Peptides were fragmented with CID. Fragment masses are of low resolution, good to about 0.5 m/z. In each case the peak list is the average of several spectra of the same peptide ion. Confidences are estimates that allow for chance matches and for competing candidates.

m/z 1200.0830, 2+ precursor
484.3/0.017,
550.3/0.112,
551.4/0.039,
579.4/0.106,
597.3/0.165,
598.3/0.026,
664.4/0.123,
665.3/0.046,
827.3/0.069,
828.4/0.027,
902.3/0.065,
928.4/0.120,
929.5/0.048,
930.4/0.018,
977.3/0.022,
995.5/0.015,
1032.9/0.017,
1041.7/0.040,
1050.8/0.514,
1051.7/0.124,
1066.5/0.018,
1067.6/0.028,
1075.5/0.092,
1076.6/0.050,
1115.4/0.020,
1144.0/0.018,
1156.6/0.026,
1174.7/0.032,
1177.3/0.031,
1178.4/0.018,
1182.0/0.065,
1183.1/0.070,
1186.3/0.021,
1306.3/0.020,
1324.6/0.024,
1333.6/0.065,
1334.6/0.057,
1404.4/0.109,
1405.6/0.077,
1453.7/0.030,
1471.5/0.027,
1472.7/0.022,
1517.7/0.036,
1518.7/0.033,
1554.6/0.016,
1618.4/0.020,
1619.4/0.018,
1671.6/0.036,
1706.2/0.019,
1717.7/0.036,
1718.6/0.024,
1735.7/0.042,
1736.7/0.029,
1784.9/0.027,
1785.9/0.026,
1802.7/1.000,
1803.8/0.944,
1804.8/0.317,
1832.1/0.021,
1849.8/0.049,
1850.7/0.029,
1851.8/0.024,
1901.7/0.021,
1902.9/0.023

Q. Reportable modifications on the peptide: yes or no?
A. No modification to report.

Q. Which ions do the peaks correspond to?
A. 550.3 is y4; 664.4 is y5 +N; 827.3 is y6 +Y; 928.4 is y7 +T; 1075.5 is y8 +F; 1333.6 is y10 +EE; 1404.4 is y11 +A; 1517.7 is y12 +L; 1802.7 is y15 +PST; 1901.7 is y16 +V; 1050.8 is y18(2+) +PT; 597.3 is b6; 995.5 is b10; 1066.5 is b11 +A; 1324.6 is b13 +EE; 1471.5 is b14 +F; 1735.7 is b16 +TY; 1849.8 is b17 +N; 1784.9 is y15-H2O; 579.4 is b6-H2O; 1453.7 is b14-H2O; 1717.7 is b16-H2O; 551.4 is y4 M+1; 598.3 is b6 M+1; 665.3 is y5 M+1; 828.4 is y6 M+1; 929.5 is y7 M+1; 1076.6 is y8 M+1; 1334.6 is y10 M+1; 1405.6 is y11 M+1; 1472.7 is b14 M+1; 1518.7 is y12 M+1; 1718.6 is b16-H2O M+1; 1736.7 is b16 M+1; 1803.8 is y15 M+1; 1850.7 is b17 M+1

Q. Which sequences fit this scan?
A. IGEPTVPSTLAEEFTYNPFMR [confident]